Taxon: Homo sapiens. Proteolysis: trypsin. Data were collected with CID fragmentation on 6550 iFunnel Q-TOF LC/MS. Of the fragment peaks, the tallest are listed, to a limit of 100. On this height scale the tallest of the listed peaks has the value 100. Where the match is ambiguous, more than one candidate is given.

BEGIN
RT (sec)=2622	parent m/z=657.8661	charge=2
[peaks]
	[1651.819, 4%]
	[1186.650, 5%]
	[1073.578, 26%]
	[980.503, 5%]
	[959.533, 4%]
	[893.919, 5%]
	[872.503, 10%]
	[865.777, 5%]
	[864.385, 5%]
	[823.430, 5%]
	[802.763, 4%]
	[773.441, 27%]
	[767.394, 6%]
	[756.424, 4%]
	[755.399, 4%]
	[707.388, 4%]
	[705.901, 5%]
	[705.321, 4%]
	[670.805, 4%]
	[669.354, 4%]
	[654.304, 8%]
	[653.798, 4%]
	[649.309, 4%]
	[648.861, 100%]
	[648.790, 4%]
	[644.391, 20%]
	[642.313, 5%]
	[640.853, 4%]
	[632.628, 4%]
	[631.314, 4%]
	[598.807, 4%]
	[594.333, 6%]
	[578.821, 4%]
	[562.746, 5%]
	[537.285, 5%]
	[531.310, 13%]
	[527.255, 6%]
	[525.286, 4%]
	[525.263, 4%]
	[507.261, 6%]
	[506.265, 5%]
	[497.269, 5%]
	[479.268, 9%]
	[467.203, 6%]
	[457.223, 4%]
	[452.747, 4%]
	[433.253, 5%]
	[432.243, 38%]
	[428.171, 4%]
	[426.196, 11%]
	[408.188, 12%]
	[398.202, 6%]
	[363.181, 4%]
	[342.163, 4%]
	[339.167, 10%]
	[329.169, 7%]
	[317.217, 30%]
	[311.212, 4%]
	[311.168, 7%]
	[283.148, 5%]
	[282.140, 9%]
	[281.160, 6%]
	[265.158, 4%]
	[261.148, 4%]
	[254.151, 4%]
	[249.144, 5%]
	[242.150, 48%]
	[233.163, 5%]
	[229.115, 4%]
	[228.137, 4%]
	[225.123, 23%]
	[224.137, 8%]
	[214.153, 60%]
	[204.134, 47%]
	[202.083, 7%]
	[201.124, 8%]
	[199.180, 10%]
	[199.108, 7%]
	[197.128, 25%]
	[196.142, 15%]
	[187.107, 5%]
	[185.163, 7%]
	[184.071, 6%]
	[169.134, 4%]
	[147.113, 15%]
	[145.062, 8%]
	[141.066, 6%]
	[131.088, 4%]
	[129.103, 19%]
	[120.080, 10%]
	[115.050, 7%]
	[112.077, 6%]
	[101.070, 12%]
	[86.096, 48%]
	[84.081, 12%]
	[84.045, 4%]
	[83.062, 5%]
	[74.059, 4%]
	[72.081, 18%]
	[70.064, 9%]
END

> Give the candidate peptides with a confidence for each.
QLGGSVELVDIGK
Estimated probability: 99%
Alternatives: none

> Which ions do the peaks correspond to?
imm(V): 72.081
imm(E-H2O): 84.045
imm(K-NH3): 84.081
imm(L/I): 86.096
a1: 101.070
int. GG: 115.050
y1-H2O: 129.103
int. GS: 145.062
y1: 147.113
int. GGS-H2O: 184.071
y2-NH3: 187.107
int. VE-CO: 201.124
int. GGS: 202.083
y2: 204.134
a2: 214.153
b2-H2O: 224.137
b2-NH3: 225.123
int. VE: 229.115
b2: 242.150
b3-H2O: 281.160
b3-NH3: 282.140
y3: 317.217
b4-NH3: 339.167
b5-NH3: 426.196
y4: 432.243
int. ELVD: 457.223
b6-NH3: 525.263
y5: 531.310
y11²⁺: 537.285
y6: 644.391
p-H2O²⁺: 648.861
b7-NH3: 654.304
b8-NH3: 767.394
y7: 773.441
y8: 872.503
y9: 959.533
b10-H2O: 980.503
y11: 1073.578
y12: 1186.650

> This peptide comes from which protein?
Cytosolic non-specific dipeptidase (CNDP2, Q96KP4), residues 54 to 66.

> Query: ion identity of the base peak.
m/z: 648.861 | Ion: p-H2O²⁺ | Description: the whole peptide after loss of water

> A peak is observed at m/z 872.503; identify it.
m/z 872.503: y8, the last 8 residues (VELVDIGK), charge 1+.

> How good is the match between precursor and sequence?
The error is -1.1 ppm, given a calculated m/z of 657.8668.